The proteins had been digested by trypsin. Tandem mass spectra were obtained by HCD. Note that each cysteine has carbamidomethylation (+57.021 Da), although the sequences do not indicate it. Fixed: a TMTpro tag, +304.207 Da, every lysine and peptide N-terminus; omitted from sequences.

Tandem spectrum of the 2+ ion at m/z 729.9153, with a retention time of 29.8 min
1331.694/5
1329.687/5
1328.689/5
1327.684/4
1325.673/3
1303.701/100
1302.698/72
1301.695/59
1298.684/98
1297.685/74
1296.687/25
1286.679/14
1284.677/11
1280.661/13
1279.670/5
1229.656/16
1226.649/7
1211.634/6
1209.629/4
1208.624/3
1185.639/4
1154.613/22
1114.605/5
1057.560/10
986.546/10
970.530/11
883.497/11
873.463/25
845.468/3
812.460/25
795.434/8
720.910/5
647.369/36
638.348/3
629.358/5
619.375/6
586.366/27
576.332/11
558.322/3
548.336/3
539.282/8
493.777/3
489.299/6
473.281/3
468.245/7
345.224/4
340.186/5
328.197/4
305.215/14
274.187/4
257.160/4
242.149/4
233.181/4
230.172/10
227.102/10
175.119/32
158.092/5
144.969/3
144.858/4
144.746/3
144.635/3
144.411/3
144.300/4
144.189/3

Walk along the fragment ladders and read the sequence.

Neutral precursor mass: 1457.816 Da, from m/z 729.9153 at charge 2+.

y ladder, read from the C-terminal end, beginning with water plus a proton (19.018):
y1 175.119: +156.101 = R
y2 274.187: +99.068 = V
y3 345.224: +71.037 = A
y4 473.281: +128.057 = Q
y5 586.366: +113.085 = L/I
y7 812.460: +226.094 = maybe E + P; order not shown
y8 883.497: +71.037 = A
y9 970.530: +87.033 = S
y10 1057.560: +87.030 = S
MH+ - last y ion: 401.26 = P with the terminal +304.21

b ladder (N-terminus first), start = proton (1.007):
b2 489.299: +488.292 = maybe P + S, after taking off the terminal +304.21; order not shown
b3 576.332: +87.033 = S
b4 647.369: +71.037 = A
b6 873.463: +226.094 = maybe E + P; order not shown
b7 986.546: +113.083 = L/I
b8 1114.605: +128.059 = Q
b9 1185.639: +71.034 = A
Difference between MH+ less water and the last b ion: 255.17 = maybe R + V; order not shown

Partial sequence: PSSA{226.094}LQAVR. Each L may be isoleucine.

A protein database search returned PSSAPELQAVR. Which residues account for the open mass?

226.094 Da is PE, whose residues add up to 226.095.
Its calculated mass is 1457.816 Da, and the precursor gives 1457.816.

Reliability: 99%
Explained peaks:
  175.119 y1
  274.187 y2
  345.224 y3
  473.281 y4
  586.366 y5
  812.460 y7
  883.497 y8
  970.530 y9
  1057.560 y10
  489.299 b2
  576.332 b3
  647.369 b4
  873.463 b6
  986.546 b7
  1114.605 b8
  1185.639 b9
  158.092 y1-17
  257.160 y2-17
  328.197 y3-17
  795.434 y7-17
  558.322 b3-18
  629.358 b4-18
  548.336 a3
  619.375 a4
  845.468 a6
  720.910 precursor-18^2
  340.186 int. PEL
  468.245 int. PELQ
  539.282 int. PELQA
  638.348 int. PELQAV
  305.215 tag ion